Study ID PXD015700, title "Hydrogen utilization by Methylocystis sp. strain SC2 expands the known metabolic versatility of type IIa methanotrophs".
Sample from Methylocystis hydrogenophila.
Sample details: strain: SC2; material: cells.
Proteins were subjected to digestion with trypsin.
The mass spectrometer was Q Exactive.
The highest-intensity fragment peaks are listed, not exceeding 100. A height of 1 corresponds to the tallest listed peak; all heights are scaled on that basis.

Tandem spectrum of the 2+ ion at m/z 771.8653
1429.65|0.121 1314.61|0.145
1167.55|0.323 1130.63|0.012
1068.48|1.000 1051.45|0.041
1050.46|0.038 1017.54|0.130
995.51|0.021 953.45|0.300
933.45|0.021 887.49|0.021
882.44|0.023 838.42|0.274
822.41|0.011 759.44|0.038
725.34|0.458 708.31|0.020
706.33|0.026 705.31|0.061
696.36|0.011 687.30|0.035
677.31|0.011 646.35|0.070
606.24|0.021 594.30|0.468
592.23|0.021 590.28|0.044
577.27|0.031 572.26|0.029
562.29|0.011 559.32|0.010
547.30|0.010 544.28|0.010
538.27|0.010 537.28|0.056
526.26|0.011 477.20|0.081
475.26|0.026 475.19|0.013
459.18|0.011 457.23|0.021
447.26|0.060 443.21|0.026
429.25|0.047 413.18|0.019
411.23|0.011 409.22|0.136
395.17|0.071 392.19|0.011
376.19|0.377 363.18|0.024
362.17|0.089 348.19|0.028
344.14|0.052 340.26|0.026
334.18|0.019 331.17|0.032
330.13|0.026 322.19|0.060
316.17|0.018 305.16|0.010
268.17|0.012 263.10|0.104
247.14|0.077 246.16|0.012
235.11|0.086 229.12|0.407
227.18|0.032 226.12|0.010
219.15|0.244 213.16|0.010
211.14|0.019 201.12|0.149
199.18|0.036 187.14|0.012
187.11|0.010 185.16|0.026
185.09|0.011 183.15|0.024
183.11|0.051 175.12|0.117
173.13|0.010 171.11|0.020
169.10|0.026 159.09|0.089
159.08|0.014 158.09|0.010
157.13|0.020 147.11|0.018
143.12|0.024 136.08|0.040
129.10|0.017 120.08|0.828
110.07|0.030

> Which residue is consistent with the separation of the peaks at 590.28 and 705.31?
The distance between the peaks is 115.03, which fits the residue mass of aspartate (D), 115.03.

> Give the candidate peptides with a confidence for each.
IDFVDDLMGQSFR
Conf.: 0.99

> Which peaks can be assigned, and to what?
120.08 -> imm. F; 158.09 -> y1-NH3; 175.12 -> y1; 201.12 -> a2; 219.15 -> internal FV-CO; 229.12 -> b2; 235.11 -> internal SF; 247.14 -> internal FV; 263.10 -> internal DF; 305.16 -> y2-NH3; 322.19 -> y2; 330.13 -> internal VDD; 344.14 -> internal DDL; 348.19 -> a3; 362.17 -> internal DFV; 376.19 -> b3; 392.19 -> y3-NH3; 409.22 -> y3; 443.21 -> internal VDDL; 447.26 -> a4; 475.26 -> b4; 477.20 -> internal DFVD; 537.28 -> y4; 562.29 -> a5; 577.27 -> y5-NH3; 590.28 -> b5; 594.30 -> y5; 677.31 -> a6; 687.30 -> b6-H2O; 705.31 -> b6; 708.31 -> y6-NH3; 725.34 -> y6; 838.42 -> y7; 953.45 -> y8; 1050.46 -> y9-H2O; 1051.45 -> y9-NH3; 1068.48 -> y9; 1167.55 -> y10; 1314.61 -> y11; 1429.65 -> y12